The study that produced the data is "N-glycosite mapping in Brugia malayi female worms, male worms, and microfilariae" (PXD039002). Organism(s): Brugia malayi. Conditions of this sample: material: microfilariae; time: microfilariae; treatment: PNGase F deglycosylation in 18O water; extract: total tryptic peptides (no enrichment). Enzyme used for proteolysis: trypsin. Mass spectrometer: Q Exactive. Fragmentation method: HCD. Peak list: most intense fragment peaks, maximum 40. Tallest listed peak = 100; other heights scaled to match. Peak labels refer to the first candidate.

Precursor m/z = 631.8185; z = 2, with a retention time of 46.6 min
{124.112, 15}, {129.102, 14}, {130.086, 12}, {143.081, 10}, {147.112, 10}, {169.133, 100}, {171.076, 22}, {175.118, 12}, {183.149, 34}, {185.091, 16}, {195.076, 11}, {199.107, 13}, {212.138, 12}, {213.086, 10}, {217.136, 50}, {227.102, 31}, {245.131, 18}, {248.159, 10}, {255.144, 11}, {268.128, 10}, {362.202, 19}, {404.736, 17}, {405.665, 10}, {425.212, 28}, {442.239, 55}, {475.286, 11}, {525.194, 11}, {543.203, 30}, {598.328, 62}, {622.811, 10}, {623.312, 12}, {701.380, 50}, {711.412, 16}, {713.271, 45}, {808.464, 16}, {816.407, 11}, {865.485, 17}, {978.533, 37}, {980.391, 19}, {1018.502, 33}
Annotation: 147.112 = y1, 248.159 = y2, 362.202 = y3, 475.286 = y4, 701.380 = y6, 816.407 = y7, 1018.502 = y9, 245.131 = b2, 129.102 = y1-H2O, 130.086 = y1-NH3, 217.136 = a2, 622.811 = prec-H2O^2, 623.312 = prec-H2O^2+i
Proposed sequence: LMTTDPEINTK
Estimated confidence: very strong, 99%
Modified residues: none
Elemental formula: C53H91N13O20S
Theoretical neutral mass: 1261.6224 Da
Precursor mass error: +0.0 ppm
Intensity explained: 28%
Cleavages seen: 7 of 10
Order taken from the database: L1-M2, P6-E7